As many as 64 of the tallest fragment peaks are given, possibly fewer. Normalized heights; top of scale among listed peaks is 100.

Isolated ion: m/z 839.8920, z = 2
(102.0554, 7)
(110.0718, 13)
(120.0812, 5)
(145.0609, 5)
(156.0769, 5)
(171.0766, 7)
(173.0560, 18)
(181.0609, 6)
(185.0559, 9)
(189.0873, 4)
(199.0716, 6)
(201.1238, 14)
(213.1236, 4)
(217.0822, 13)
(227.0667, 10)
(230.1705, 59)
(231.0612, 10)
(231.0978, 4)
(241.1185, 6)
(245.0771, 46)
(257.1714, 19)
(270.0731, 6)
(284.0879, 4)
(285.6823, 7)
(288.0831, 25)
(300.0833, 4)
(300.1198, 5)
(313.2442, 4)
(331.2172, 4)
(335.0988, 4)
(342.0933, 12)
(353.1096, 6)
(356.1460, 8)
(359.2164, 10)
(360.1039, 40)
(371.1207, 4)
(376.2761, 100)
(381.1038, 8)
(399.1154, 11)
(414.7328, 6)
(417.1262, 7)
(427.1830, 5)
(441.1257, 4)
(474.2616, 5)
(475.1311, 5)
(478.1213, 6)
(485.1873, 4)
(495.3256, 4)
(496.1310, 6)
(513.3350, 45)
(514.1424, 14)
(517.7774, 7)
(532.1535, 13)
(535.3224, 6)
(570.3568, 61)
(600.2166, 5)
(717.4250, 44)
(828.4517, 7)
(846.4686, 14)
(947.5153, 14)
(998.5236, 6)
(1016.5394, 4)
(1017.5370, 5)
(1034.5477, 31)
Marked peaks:
* 376.28 = y1 +K(+229.16)
* 513.34 = y2 +H
* 570.36 = y3 +G
* 717.43 = y4 +F
* 846.47 = y5 +E
* 947.52 = y6 +T
* 474.26 = y6²⁺
* 1034.55 = y7 +S
* 517.78 = y7²⁺
* 173.06 = b2 +GD
* 288.08 = b3 +D
* 417.13 = b4 +E
* 532.15 = b5 +D
* 495.33 = y2-H2O
* 828.45 = y5-H2O
* 1016.54 = y7-H2O
* 270.07 = b3-H2O
* 399.12 = b4-H2O
* 514.14 = b5-H2O
* 145.06 = a2
* 171.08 = internal-ST-H2O
* 189.09 = internal-ST
* 201.12 = internal-IS
* 217.08 = internal-DE-CO
* 227.07 = internal-DE-H2O
* 231.06 = internal-DD
* 231.10 = internal-TE
* 245.08 = internal-DE
* 342.09 = internal-DDE-H2O
* 360.10 = internal-DDE
* 475.13 = internal-DDED
* 102.06 = imm E
* 110.07 = imm H
* 120.08 = imm F
* 230.17 = whole tag
* 1017.54 = y7-H2O iso1
Top candidate: GDDEDISTEFGHK(+229.16)
Probability: 0.99
Alternative assignments: -
Modified residues: a TMT 6/10/11-plex tag on K13
Elemental formula: C68[13C]4H108N17[15N]O28
Precursor error: +0.6 ppm
Explained intensity: 80%
Cleavages seen: 11 of 12
From protein: Histidine-rich calcium-binding protein (Hrc, Q9WVE4)
Species: Mus musculus
Precursor neutral mass: 1677.769 Da
Order taken from the database: G1-D2

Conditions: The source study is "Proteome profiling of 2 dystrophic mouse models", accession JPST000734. This one is from Mus musculus. Sample details: strain: C57BL/6 background; material: tibialis anterior muscle; health: mixed: healthy and Duchenne muscular dystrophy models; multiplexed genotypes: wild type, mdx, mdx52 (3 mice each); fraction: IEF fraction 18. Proteolysis: trypsin. Recorded with HCD fragmentation (instrument: Q Exactive).